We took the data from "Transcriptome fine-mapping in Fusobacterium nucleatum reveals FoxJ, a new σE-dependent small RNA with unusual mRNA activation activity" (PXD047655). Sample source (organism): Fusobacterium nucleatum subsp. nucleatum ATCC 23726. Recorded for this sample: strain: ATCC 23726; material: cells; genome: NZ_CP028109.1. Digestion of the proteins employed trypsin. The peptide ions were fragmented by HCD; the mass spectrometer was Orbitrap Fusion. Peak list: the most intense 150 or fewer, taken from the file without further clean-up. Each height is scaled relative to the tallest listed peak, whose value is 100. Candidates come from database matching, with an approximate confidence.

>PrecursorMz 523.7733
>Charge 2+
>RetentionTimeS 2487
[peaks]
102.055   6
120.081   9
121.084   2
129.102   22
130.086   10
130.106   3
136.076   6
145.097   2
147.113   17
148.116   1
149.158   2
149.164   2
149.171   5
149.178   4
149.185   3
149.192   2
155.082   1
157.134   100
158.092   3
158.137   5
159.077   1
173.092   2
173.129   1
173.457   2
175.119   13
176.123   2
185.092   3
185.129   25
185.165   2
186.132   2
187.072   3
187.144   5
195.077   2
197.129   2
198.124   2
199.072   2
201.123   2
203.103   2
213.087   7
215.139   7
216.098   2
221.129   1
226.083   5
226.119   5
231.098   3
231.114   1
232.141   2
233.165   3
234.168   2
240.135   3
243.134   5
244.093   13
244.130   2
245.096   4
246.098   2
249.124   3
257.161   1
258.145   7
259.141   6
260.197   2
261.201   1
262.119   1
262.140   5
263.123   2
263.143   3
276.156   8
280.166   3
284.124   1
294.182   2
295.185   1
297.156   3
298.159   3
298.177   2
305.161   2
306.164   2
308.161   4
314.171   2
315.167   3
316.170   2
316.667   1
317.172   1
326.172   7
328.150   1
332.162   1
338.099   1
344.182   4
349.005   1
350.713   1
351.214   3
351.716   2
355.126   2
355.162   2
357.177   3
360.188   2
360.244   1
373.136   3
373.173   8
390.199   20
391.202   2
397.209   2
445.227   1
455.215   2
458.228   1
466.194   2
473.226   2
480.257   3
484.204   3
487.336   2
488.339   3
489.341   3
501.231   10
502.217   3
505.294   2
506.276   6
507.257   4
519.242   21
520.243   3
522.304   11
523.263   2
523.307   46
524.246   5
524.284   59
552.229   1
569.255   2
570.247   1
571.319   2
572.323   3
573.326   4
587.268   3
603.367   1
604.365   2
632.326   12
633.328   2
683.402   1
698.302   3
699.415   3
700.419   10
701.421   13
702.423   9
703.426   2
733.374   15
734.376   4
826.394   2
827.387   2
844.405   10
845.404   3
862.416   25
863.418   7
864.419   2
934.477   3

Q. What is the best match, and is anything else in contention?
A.
  AIETIENEK - 99%

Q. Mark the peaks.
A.
mz,ion
147.113,y1 +K
276.156,y2 +E
390.199,y3 +N
519.242,y4 +E
632.326,y5 +I
316.667,y5++
733.374,y6 +T
862.416,y7 +E
185.129,b2 +AI
314.171,b3 +E
129.102,y1-H2O
130.086,y1-NH3
258.145,y2-H2O
373.173,y3-NH3
501.231,y4-H2O
502.217,y4-NH3
844.405,y7-H2O
397.209,b4-H2O
157.134,a2
187.144,int TI-CO
197.129,int TI-H2O
203.103,int ET-CO
213.087,int ET-H2O
215.139,int TI
216.098,int EN-CO
226.083,int EN-H2O
231.098,int ET
243.134,int IE
244.093,int EN
326.172,int IET-H2O
344.182,int IET
355.126,int ENE-H2O
357.177,int IEN
373.136,int ENE
458.228,int TIEN
473.226,int ETIE
102.055,E immonium
130.106,y1-H2O isotope
148.116,y1 isotope
158.137,a2 isotope
186.132,b2 isotope
245.096,int EN isotope
391.202,y3 isotope
520.243,y4 isotope
633.328,y5 isotope
734.376,y6 isotope
845.404,y7-H2O isotope
863.418,y7 isotope
864.419,y7 2nd isotope

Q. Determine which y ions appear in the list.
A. y1, y2, y3, y4, y5, y6 and y7.

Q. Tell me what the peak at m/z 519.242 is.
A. Peak m/z 519.242 -> y4: the last 4 residues (ENEK), charge 1+.